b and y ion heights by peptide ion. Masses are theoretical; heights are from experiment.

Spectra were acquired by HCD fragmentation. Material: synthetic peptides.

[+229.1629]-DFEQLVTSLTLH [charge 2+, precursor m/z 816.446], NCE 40
156.077	1.000 [y(1)]
269.161	0.160 [y(2)]
345.197	0.110 [b(1)]
370.208	0.050 [y(3)]
483.293	0.010 [y(4)]
492.266	0.080 [b(2)]
570.325	0.010 [y(5)]
621.308	0.200 [b(3)]
749.367	0.560 [b(4)]
862.451	0.470 [b(5)]
961.519	0.210 [b(6)]
1062.567	0.070 [b(7)]
1149.599	0.030 [b(8)]
1262.683	0.010 [b(9)]

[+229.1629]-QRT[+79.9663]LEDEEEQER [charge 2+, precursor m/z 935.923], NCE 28
175.119	0.490 [y(1)]
304.162	0.060 [y(2)]
358.229	0.080 [b(1)]
432.220	0.280 [y(3)]
514.330	0.190 [b(2)]
561.263	0.290 [y(4)]
690.305	0.230 [y(5)]
757.312	0.050 [y(11)^2]
819.348	1.000 [y(6)]
848.867	0.100 [b(11)^2]
934.375	0.270 [y(7)]
937.471	0.190 [b(5)]
1052.498	0.480 [b(6)]
1063.417	0.110 [y(8)]
1176.501	0.260 [y(9)]
1181.540	0.070 [b(7)]
1696.726	0.060 [b(11)]

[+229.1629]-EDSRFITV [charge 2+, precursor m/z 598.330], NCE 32
118.086	0.050 [y(1)]
219.134	0.620 [y(2)]
359.190	0.470 [b(4)^2]
419.227	0.040 [y(7)^2]
432.724	0.300 [b(5)^2]
474.240	1.000 [b(2)]
489.266	0.440 [b(6)^2]
539.790	0.530 [b(7)^2]
561.272	0.330 [b(3)]
635.388	0.280 [y(5)]
717.373	0.040 [b(4)]
722.420	0.850 [y(6)]
837.446	0.100 [y(7)]
977.525	0.040 [b(6)]

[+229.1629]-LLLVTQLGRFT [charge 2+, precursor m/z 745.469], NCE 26
267.134	0.150 [y(2)]
343.254	0.690 [b(1)]
456.338	0.510 [b(2)]
480.257	0.150 [y(4)]
569.422	0.560 [b(3)]
612.406	1.000 [b(9)^2]
668.491	0.550 [b(4)]
685.940	1.000 [b(10)^2]
721.399	0.160 [y(6)]
822.447	0.480 [y(7)]
897.597	0.250 [b(6)]
921.515	0.590 [y(8)]
1010.681	0.230 [b(7)]
1034.599	0.760 [y(9)]
1067.703	0.110 [b(8)]
1147.683	1.000 [y(10)]

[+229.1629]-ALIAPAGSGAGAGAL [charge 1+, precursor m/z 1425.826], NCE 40
301.207	0.810 [b(1)]
414.291	1.000 [b(2)]
527.375	0.400 [b(3)]
598.413	0.150 [b(4)]

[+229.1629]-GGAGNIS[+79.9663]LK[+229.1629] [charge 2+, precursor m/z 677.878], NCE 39
287.192	0.280 [b(1)]
344.213	0.300 [b(2)]
376.276	1.000 [y(1)]
415.250	0.350 [b(3)]
472.272	0.300 [b(4)]
489.360	0.350 [y(2)]
586.315	0.910 [b(5)]
699.399	0.240 [b(6)]

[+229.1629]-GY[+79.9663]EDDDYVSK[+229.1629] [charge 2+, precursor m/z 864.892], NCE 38
287.192	0.220 [b(1)]
376.276	0.590 [y(1)]
463.308	1.000 [y(2)]
530.221	0.200 [b(2)]
562.376	0.350 [y(3)]
659.264	0.160 [b(3)]
725.440	0.910 [y(4)]
774.291	0.470 [b(4)]
840.466	0.450 [y(5)]
889.318	0.600 [b(5)]
955.493	0.320 [y(6)]
1004.345	0.970 [b(6)]
1070.520	0.110 [y(7)]
1167.408	0.290 [b(7)]
1199.563	0.070 [y(8)]
1266.476	0.230 [b(8)]
1353.509	0.030 [b(9)]

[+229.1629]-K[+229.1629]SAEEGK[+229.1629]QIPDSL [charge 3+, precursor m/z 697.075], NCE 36
132.102	0.086 [y(1)]
219.134	0.200 [y(2)]
294.218	0.143 [b(1)^2]
334.161	0.086 [y(3)]
337.734	0.143 [b(2)^2]
373.252	0.200 [b(3)^2]
431.214	0.714 [y(4)]
437.774	0.314 [b(4)^2]
502.295	0.257 [b(5)^2]
515.311	0.057 [y(7)^2]
530.806	0.057 [b(6)^2]
587.428	0.114 [b(1)]
674.460	0.029 [b(2)]
709.435	0.371 [b(7)^2]
773.464	1.000 [b(8)^2]
830.006	0.429 [b(9)^2]
874.540	0.057 [b(4)]
936.046	0.057 [b(11)^2]
1003.582	0.057 [b(5)]
1086.636	0.029 [y(8)]

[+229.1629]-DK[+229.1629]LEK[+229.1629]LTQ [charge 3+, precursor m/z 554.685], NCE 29
147.076	0.467 [y(1)]
248.124	0.300 [y(2)]
345.197	1.000 [b(1)]
351.731	0.633 [b(2)^2]
408.273	0.267 [b(3)^2]
472.794	1.000 [b(4)^2]
651.423	0.233 [b(5)^2]
659.429	0.867 [y(7)^2]
707.965	0.267 [b(6)^2]
718.466	0.233 [y(4)]
758.489	0.233 [b(7)^2]
847.509	0.100 [y(5)]
960.593	0.100 [y(6)]

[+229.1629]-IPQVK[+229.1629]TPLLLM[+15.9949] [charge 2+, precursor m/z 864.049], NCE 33
166.053	0.060 [y(1)]
279.137	0.070 [y(2)]
343.254	1.000 [b(1)]
392.221	0.020 [y(3)]
512.850	0.050 [b(5)^2]
563.373	0.210 [b(6)^2]
568.366	0.050 [b(3)]
602.358	0.070 [y(5)]
611.900	0.020 [b(7)^2]
667.434	0.080 [b(4)]
668.442	0.530 [b(8)^2]
692.925	0.130 [y(10)^2]
724.984	0.850 [b(9)^2]
781.526	0.660 [b(10)^2]
1024.692	0.060 [b(5)]
1060.664	0.040 [y(7)]
1125.740	0.100 [b(6)]
1159.732	0.030 [y(8)]
1335.876	0.040 [b(8)]
1384.844	0.380 [y(10)]
1448.960	0.020 [b(9)]